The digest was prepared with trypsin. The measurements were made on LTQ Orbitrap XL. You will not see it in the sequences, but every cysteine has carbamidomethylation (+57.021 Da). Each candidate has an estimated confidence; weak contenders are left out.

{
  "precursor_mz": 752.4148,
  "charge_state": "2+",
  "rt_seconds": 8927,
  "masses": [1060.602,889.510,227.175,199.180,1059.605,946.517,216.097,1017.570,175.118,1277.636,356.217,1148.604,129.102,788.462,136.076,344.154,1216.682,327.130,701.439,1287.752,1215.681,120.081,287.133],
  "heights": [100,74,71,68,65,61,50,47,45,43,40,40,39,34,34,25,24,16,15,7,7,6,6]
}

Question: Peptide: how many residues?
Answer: Length: 13 residues.

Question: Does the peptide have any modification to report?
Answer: No, there is none to report.

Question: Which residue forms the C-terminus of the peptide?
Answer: The residue is arginine (R).

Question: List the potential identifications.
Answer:
* ILEMQTSAQLTLR: 0.99

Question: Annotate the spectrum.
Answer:
ion	m/z
y1	175.12
a2	199.18
b2	227.18
SAQ internal	287.13
b3	356.22
y7	788.46
y8	889.51
y9	1017.57
y10	1148.60
y11	1277.64

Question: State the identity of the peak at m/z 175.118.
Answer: The ion y1 gives the peak at m/z 175.118; it corresponds to the last residue (R), charge 1+.

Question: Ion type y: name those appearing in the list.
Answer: y1, y7, y8, y9, y10 and y11.